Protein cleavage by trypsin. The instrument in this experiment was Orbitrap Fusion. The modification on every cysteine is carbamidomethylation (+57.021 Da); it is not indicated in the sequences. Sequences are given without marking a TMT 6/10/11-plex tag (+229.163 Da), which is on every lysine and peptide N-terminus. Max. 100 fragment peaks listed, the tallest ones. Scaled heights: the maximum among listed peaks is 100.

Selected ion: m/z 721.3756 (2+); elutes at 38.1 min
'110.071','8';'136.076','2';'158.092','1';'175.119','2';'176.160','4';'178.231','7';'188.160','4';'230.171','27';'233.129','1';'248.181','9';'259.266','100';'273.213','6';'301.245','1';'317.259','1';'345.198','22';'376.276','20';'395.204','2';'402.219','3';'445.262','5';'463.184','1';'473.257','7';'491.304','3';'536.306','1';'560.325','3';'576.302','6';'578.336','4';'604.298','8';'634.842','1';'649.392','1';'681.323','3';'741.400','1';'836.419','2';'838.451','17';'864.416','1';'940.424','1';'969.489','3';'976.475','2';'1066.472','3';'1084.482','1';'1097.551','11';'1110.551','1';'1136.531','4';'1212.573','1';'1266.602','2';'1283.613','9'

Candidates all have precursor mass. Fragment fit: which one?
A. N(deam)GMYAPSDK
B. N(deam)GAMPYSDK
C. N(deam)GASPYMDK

Answer: B (N(deam)GAMPYSDK). Totals of matched b and y ions: 8 for A, 13 for B and 8 for C.

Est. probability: 99%
Peak assignments: 376.276 -> y1, 491.304 -> y2, 578.336 -> y3, 741.400 -> y4, 838.451 -> y5, 969.489 -> y6, 1097.551 -> y8, 345.198 -> b1, 402.219 -> b2, 473.257 -> b3, 604.298 -> b4, 864.416 -> b6, 1066.472 -> b8, 560.325 -> y3-H2O, 445.262 -> a3, 576.302 -> a4, 836.419 -> a6, 463.184 -> internal PYSD, 136.076 -> Imm-Y, 230.171 -> intact tag